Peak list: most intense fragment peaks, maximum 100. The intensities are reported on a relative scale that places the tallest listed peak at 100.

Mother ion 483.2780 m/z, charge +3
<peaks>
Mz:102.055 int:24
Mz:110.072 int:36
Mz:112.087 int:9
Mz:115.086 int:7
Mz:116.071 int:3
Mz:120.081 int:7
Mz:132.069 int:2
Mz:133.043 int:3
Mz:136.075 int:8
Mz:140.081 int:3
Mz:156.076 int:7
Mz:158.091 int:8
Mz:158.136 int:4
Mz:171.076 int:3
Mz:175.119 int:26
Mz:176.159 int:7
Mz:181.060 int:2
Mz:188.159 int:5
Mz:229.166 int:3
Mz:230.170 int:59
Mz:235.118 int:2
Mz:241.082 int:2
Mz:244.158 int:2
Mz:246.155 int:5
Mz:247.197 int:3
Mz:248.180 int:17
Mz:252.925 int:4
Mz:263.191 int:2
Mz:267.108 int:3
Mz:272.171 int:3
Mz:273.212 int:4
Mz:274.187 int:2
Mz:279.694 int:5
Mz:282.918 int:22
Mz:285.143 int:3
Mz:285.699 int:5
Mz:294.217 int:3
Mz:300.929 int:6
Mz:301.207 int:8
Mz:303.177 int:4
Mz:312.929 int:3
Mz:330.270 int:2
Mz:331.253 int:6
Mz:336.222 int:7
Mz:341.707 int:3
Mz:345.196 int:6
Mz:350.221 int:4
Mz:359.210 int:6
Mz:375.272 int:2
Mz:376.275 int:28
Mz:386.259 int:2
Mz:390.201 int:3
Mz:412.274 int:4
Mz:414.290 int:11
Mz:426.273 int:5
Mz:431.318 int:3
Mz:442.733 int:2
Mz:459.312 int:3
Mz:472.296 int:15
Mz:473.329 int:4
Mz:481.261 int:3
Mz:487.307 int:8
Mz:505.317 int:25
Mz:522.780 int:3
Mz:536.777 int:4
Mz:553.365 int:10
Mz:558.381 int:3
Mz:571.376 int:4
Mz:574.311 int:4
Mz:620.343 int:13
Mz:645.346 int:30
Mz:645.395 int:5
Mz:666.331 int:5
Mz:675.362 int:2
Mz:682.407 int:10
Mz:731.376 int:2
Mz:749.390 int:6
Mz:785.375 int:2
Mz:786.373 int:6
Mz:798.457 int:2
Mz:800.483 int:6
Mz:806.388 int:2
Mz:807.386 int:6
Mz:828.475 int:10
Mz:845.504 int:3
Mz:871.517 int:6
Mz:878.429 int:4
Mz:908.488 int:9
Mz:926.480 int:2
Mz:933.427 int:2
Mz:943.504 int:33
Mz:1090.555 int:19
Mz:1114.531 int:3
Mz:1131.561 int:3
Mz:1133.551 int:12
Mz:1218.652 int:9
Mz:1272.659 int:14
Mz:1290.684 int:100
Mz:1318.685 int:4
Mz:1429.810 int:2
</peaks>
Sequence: (+229.16)-AIREEDEK(+229.16) (confident, 99%)
Elemental formula: C56[13C]8H108N14[15N]2O21
Mass error: +2.6 ppm
Organism: Nematostella vectensis
Observed mass: 1446.812 Da
Stretches of unproven order: none
Annotated peaks: y1 376.275, y2 505.317, y3 620.343, y4 749.390, y5 878.429, y7++ 574.311, b1 301.207, b2 414.290, b3++ 285.699, b4++ 350.221, b5 828.475, b6 943.504, b7++ 536.777, y2-H2O 487.307, y2-H2O++ 244.158, y4-H2O 731.376, b3-NH3 553.365, b4-NH3 682.407, b4-NH3++ 341.707, b6-NH3 926.480, a1 273.212, a5 800.483, immonium E 102.055, immonium R-NH3 112.087, tag ion 230.170

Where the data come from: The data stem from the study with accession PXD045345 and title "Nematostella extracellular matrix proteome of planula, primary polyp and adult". Taxon: Nematostella vectensis. Experimental condition: material: decellularized mesoglea (extracellular matrix). Digestion of the proteins employed trypsin. Run on Q Exactive.